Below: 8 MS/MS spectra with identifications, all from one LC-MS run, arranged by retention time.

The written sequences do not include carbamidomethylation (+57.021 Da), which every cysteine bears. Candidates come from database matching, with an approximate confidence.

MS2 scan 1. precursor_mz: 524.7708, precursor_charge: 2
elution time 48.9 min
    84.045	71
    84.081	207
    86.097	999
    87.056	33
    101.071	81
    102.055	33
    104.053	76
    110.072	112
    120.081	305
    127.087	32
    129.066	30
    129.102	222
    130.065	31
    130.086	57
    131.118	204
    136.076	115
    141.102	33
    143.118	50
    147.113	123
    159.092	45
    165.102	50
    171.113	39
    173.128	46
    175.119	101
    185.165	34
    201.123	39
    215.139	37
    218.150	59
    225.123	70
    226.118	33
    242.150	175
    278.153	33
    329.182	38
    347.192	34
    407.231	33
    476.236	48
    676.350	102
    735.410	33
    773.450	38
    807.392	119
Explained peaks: {"147.113": "y1+ +K", "218.150": "y2+ +A", "347.192": "y3+ +E", "476.236": "y4+ +E", "676.350": "y6+ +SL", "807.392": "y7+ +M", "242.150": "b2+ +LQ", "129.102": "y1-H2O+", "130.086": "y1-NH3+", "201.123": "y2-NH3+", "329.182": "y3-H2O+", "225.123": "b2-NH3+", "84.045": "E-H2O immonium", "84.081": "K-NH3 immonium", "86.097": "L/I immonium", "101.071": "Q immonium", "102.055": "E immonium", "104.053": "M immonium"}
Proposed sequence: LQMSLEEAK
Match confidence: near certain
Other contenders: n/a
Modified residues: none

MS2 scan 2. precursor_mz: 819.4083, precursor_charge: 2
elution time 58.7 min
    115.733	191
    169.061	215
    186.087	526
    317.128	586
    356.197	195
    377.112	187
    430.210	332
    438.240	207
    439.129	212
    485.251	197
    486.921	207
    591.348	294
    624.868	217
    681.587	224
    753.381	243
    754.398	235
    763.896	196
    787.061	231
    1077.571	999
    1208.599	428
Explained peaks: {"753.381": "y7+", "1077.571": "y10+ +PNI", "1208.599": "y11+ +M", "186.087": "b2+ +GQ", "317.128": "b3+ +M", "430.210": "b4+ +L", "169.061": "b2-NH3+"}
Proposed sequence: GQMLMPNIGYGSNKK
Match confidence: very likely
Other contenders: n/a
Modified residues: none

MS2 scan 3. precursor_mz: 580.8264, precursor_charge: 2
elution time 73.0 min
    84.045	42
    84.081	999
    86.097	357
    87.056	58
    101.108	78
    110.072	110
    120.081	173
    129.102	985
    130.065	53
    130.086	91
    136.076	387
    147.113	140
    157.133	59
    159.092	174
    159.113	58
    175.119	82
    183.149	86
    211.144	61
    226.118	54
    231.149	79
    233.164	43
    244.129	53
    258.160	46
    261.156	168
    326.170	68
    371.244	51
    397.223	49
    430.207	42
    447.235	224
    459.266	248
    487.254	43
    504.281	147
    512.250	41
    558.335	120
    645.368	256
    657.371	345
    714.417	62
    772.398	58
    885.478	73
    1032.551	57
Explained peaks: {"147.113": "y1+ +K", "261.156": "y2+ +N", "447.235": "y3+ +W", "657.371": "y5+ +PI", "772.398": "y6+ +D", "885.478": "y7+ +L", "1032.551": "y8+ +F", "504.281": "b4+", "714.417": "b6+ +PI", "129.102": "y1-H2O+", "130.086": "y1-NH3+", "244.129": "y2-NH3+", "430.207": "y3-NH3+", "258.160": "b2-H2O+", "371.244": "b3-H2O+", "487.254": "b4-NH3+", "101.108": "a1+", "326.170": "internal LDP", "397.223": "internal PIW", "512.250": "internal DPIW", "84.081": "K-NH3 immonium", "86.097": "L/I immonium", "87.056": "N immonium", "120.081": "F immonium", "159.092": "W immonium"}
Proposed sequence: KFLDPIWNK
Match confidence: near certain
Other contenders: n/a
Modified residues: none

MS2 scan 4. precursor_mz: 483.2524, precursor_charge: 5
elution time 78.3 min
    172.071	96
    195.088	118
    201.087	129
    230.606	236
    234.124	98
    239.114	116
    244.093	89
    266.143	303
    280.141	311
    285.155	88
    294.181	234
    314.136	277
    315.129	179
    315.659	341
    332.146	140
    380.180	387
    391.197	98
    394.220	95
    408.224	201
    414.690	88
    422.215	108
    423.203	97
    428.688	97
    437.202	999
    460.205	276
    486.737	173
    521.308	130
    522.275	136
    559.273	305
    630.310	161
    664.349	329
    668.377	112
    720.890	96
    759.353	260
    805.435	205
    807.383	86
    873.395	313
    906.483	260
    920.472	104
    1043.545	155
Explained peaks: {"294.181": "y2+ +FK", "408.224": "y3+ +N", "521.308": "y4+ +I", "668.377": "y5+ +F", "805.435": "y6+ +H", "906.483": "y7+ +T", "1043.545": "y8+ +H", "522.275": "y8++", "664.349": "y11++ +GNI", "720.890": "y12++ +L", "195.088": "b2+ +HG", "332.146": "b3+ +H", "460.205": "b4+ +Q", "230.606": "b4++", "559.273": "b5+ +V", "280.141": "b5++", "630.310": "b6+ +A", "315.659": "b6++", "759.353": "b7+ +E", "380.180": "b7++", "873.395": "b8+ +N", "437.202": "b8++", "486.737": "b9++ +V", "391.197": "y3-NH3+", "314.136": "b3-H2O+", "428.688": "b8-NH3++", "172.071": "internal GN", "201.087": "internal AE", "239.114": "internal HT", "244.093": "internal EN", "285.155": "internal LGN", "315.129": "internal AEN", "422.215": "internal GHQV"}
Proposed sequence: HGHQVAENVLGNIHTHFINFK
Match confidence: near certain
Other contenders: n/a
Modified residues: none

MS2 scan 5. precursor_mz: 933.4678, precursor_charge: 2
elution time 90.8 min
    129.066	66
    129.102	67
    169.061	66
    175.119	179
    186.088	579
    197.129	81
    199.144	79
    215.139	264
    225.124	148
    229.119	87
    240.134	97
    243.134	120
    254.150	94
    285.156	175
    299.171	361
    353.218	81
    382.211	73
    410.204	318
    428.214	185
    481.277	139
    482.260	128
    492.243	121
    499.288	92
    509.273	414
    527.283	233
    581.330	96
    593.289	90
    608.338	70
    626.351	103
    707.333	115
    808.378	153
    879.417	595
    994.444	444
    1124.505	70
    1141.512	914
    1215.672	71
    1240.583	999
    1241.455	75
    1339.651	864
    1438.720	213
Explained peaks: {"175.119": "y1+ +R", "492.243": "y4+ +TSE", "593.289": "y5+ +T", "707.333": "y6+ +N", "808.378": "y7+ +T", "879.417": "y8+ +A", "994.444": "y9+ +D", "1141.512": "y10+ +F", "1240.583": "y11+ +V", "1339.651": "y12+ +V", "1438.720": "y13+ +V", "243.134": "b2+ +EL", "428.214": "b4+ +GQ", "527.283": "b5+ +V", "626.351": "b6+ +V", "225.124": "b2-H2O+", "410.204": "b4-H2O+", "509.273": "b5-H2O+", "608.338": "b6-H2O+", "215.139": "a2+", "499.288": "a5+", "186.088": "internal GQ", "199.144": "internal VV", "285.156": "internal GQV", "299.171": "internal LGQ"}
Proposed sequence: ELGQVVVFDATNTTSER
Match confidence: near certain
Other contenders: n/a
Modified residues: none

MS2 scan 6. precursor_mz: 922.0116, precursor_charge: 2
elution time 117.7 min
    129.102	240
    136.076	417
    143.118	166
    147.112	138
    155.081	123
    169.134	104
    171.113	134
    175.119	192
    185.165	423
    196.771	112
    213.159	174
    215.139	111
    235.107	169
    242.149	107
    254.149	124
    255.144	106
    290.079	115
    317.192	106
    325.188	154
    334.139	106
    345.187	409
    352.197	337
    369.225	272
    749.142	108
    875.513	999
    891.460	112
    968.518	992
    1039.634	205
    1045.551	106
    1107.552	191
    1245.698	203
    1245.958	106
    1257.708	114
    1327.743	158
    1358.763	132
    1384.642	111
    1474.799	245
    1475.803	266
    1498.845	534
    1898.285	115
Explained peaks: {"175.119": "y1+ +R", "369.225": "y3+ +PP", "875.513": "y7+", "1245.698": "y11+", "1498.845": "y14+ +PGV", "345.187": "b3+ +STR", "968.518": "b10+", "1327.743": "b13+ +FVI", "1474.799": "b14+ +F", "255.144": "y2-NH3+", "352.197": "y3-NH3+", "317.192": "a3+", "143.118": "internal VA-CO", "155.081": "internal PG", "171.113": "internal VA", "185.165": "internal VI-CO", "213.159": "internal VI", "254.149": "internal PGV", "325.188": "internal PGVA", "334.139": "internal ADF", "1475.803": "b14+ isotope"}
Proposed sequence: STRPGVAIADFVIFPPR
Match confidence: very likely
Other contenders: n/a
Modified residues: none

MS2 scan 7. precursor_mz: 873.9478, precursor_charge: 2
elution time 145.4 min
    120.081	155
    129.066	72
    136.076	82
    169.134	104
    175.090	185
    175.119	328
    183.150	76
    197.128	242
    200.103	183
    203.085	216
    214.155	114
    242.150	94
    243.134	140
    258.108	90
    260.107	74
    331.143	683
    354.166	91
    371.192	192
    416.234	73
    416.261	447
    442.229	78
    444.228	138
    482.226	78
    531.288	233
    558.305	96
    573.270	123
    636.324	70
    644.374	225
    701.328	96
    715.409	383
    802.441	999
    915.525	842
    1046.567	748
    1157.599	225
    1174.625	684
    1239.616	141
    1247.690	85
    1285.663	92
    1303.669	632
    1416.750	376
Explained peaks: {"175.119": "y1+ +R", "416.261": "y3+ +QL", "531.288": "y4+ +D", "644.374": "y5+ +L", "715.409": "y6+ +A", "802.441": "y7+ +S", "915.525": "y8+ +L", "1046.567": "y9+ +M", "1174.625": "y10+ +Q", "1303.669": "y11+ +E", "1416.750": "y12+ +L", "203.085": "b2+ +MA", "331.143": "b3+ +Q", "444.228": "b4+ +L", "573.270": "b5+ +E", "701.328": "b6+ +Q", "1157.599": "y10-NH3+", "1285.663": "y11-H2O+", "175.090": "a2+", "416.234": "a4+", "200.103": "internal AQ", "214.155": "internal QL-CO", "242.150": "internal QL", "243.134": "internal LE", "258.108": "internal EQ", "260.107": "internal QM", "371.192": "internal QLE", "442.229": "internal AQLE"}
Proposed sequence: MAQLEQMLSALDQLR
Match confidence: near certain
Other contenders: n/a
Modified residues: none

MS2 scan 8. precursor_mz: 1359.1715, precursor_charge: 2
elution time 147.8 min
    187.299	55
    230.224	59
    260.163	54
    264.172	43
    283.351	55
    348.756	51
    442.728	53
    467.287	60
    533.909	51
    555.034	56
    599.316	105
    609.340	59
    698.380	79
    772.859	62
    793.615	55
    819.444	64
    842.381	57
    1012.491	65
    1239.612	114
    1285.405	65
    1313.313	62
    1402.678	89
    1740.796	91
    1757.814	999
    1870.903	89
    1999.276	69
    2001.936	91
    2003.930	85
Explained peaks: {"842.381": "y7+", "1012.491": "y9+ +GL", "1239.612": "y12+ +GGL", "1402.678": "y13+ +Y", "1757.814": "y16+ +PEE", "1870.903": "y17+ +I", "2001.936": "y18+ +M", "1740.796": "y16-NH3+", "599.316": "b6-H2O+", "698.380": "b7-H2O+"}
Proposed sequence: ELGLFGVMIPEEYGGLGLSNTMYAR
Match confidence: very likely
Other contenders: n/a
Modified residues: none

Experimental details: Taxonomy: Dicentrarchus labrax. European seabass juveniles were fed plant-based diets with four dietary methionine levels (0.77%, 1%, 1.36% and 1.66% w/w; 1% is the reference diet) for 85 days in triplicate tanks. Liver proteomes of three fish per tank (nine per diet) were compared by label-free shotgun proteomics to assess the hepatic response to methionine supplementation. Recorded for this sample: material: liver; time: 85 days of feeding. enzyme=trypsin. Instrument: Q Exactive.